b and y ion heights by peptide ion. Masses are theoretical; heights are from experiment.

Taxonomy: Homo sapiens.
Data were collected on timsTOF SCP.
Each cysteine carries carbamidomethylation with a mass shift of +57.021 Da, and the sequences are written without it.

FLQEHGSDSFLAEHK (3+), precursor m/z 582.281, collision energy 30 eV
{261.160, 59} (b2)
{284.172, 81} (y2)
{389.218, 47} (b3)
{413.214, 62} (y3)
{416.222, 95} (y7 2+)
{457.704, 86} (b8 2+)
{484.251, 100} (y4)
{597.336, 14} (y5)
{614.291, 76} (y11 2+)
{631.296, 62} (b11 2+)
{655.320, 57} (b5)
{678.813, 55} (y12 2+)
{742.842, 100} (y13 2+)
{744.404, 29} (y6)
{799.384, 62} (y14 2+)
{799.865, 35} (b14 2+)
{831.436, 53} (y7)
{946.463, 35} (y8)
{1001.432, 40} (b9)
{1148.501, 29} (b10)
{1261.585, 49} (b11)

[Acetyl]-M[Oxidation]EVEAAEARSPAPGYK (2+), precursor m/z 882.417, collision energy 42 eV
{319.096, 97} (b2)
{418.164, 65} (b3)
{464.250, 62} (y4)
{535.287, 70} (y5)
{547.207, 79} (b4)
{618.244, 100} (b5)
{632.340, 72} (y6)
{719.372, 38} (y7)
{875.473, 54} (y8)
{1075.553, 49} (y10)
{1217.627, 55} (y12)
{1300.584, 64} (b12)
{1617.721, 42} (b15)

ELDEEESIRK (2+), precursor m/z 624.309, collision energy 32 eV
{303.214, 77} (y2)
{358.161, 56} (b3)
{416.298, 100} (y3)
{487.203, 57} (b4)
{503.330, 28} (y4)
{632.373, 73} (y5)
{761.415, 80} (y6)
{890.458, 65} (y7)
{1005.485, 75} (y8)
{1118.569, 52} (y9)

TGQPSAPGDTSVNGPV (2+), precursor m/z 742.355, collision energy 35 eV
{215.139, 47} (y2)
{272.160, 47} (y3)
{287.135, 60} (b3)
{386.203, 100} (y4)
{471.220, 13} (b5)
{485.272, 37} (y5)
{542.257, 99} (b6)
{639.310, 38} (b7)
{673.352, 56} (y7)
{845.400, 38} (y9)
{912.406, 35} (b10)
{942.453, 54} (y10)
{1013.490, 37} (y11)
{1098.506, 33} (b12)
{1100.522, 63} (y12)
{1197.575, 73} (y13)
{1212.549, 23} (b13)

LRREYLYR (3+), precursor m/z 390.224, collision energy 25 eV
{338.182, 17} (y2)
{416.245, 43} (b6 2+)
{450.240, 46} (y6 2+)
{451.266, 100} (y3)
{614.330, 34} (y4)
{743.372, 26} (y5)

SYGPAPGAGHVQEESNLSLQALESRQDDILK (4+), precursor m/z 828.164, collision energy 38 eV
{251.103, 32} (b2)
{308.124, 48} (b3)
{373.281, 36} (y3)
{405.177, 33} (b4)
{448.206, 63} (b10 2+)
{476.214, 33} (b5)
{488.308, 57} (y4)
{573.267, 43} (b6)
{603.335, 43} (y5)
{630.288, 56} (b7)
{808.436, 100} (y14 2+)
{847.892, 61} (b17 2+)
{922.000, 37} (y16 2+)
{974.527, 24} (y8)
{1030.037, 33} (y18 2+)
{1251.575, 15} (b13)

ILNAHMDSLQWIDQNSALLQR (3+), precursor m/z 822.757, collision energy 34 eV
{303.178, 47} (y2)
{341.218, 17} (b3)
{416.262, 36} (y3)
{465.262, 56} (y8 2+)
{498.253, 100} (b9 2+)
{522.775, 27} (y9 2+)
{529.346, 46} (y4)
{549.314, 45} (b5)
{562.282, 53} (b10 2+)
{579.317, 31} (y10 2+)
{600.383, 41} (y5)
{655.322, 54} (b11 2+)
{672.357, 72} (y11 2+)
{680.355, 23} (b6)
{687.415, 40} (y6)
{711.864, 46} (b12 2+)
{736.386, 45} (y12 2+)
{769.377, 57} (b13 2+)
{795.382, 29} (b7)
{801.458, 47} (y7)
{882.414, 38} (b8)
{890.428, 41} (b15 2+)
{929.516, 34} (y8)
{969.462, 53} (b17 2+)
{995.498, 17} (b9)
{1044.543, 29} (y9)
{1123.556, 29} (b10)
{1157.627, 59} (y10)
{1309.636, 22} (b11)
{1422.720, 9} (b12)
{1471.765, 28} (y12)

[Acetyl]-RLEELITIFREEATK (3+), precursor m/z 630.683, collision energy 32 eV
{367.196, 94} (y6 2+)
{440.730, 62} (y7 2+)
{441.246, 63} (b3)
{449.256, 77} (b7 2+)
{497.272, 49} (y8 2+)
{505.798, 80} (b8 2+)
{733.384, 71} (y6)
{872.467, 44} (b14 2+)
{880.452, 56} (y7)
{897.504, 100} (b7)
{993.536, 92} (y8)
{1010.588, 40} (b8)

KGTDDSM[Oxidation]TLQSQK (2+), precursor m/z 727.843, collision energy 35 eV
{287.171, 7} (b3)
{362.203, 58} (y3)
{402.198, 91} (b4)
{490.262, 52} (y4)
{517.225, 100} (b5)
{852.340, 52} (b8)
{965.424, 47} (b9)
{1093.483, 40} (b10)
{1168.515, 25} (y10)
{1326.584, 17} (y12)

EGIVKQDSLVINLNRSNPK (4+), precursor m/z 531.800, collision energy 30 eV
{244.166, 40} (y2)
{300.155, 37} (b3)
{414.738, 58} (y7 2+)
{445.241, 26} (y4)
{471.759, 45} (y8 2+)
{528.301, 97} (y9 2+)
{577.836, 100} (y10 2+)
{601.342, 42} (y5)
{634.378, 64} (y11 2+)
{677.894, 35} (y12 2+)
{715.385, 21} (y6)
{735.407, 51} (y13 2+)
{828.469, 35} (y7)
{942.512, 30} (y8)

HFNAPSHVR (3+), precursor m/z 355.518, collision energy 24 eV
{249.643, 40} (y4 2+)
{274.187, 58} (y2)
{285.135, 49} (b2)
{298.169, 47} (y5 2+)
{399.178, 48} (b3)
{411.246, 100} (y3)
{464.243, 47} (y8 2+)
{470.215, 75} (b4)
{498.278, 37} (y4)
{595.331, 54} (y5)
{654.299, 23} (b6)
{666.368, 37} (y6)
{780.411, 17} (y7)
{791.358, 23} (b7)

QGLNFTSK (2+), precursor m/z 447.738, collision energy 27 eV
{234.145, 60} (y2)
{299.171, 53} (b3)
{335.193, 100} (y3)
{413.214, 54} (b4)
{482.261, 64} (y4)
{596.304, 75} (y5)
{709.388, 46} (y6)
{748.362, 25} (b7)
{766.409, 54} (y7)

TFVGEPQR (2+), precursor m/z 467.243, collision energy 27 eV
{249.123, 32} (b2)
{303.178, 21} (y2)
{348.192, 18} (b3)
{400.230, 35} (y3)
{405.213, 28} (b4)
{529.273, 27} (y4)
{534.256, 29} (b5)
{586.294, 53} (y5)
{685.363, 100} (y6)
{832.431, 18} (y7)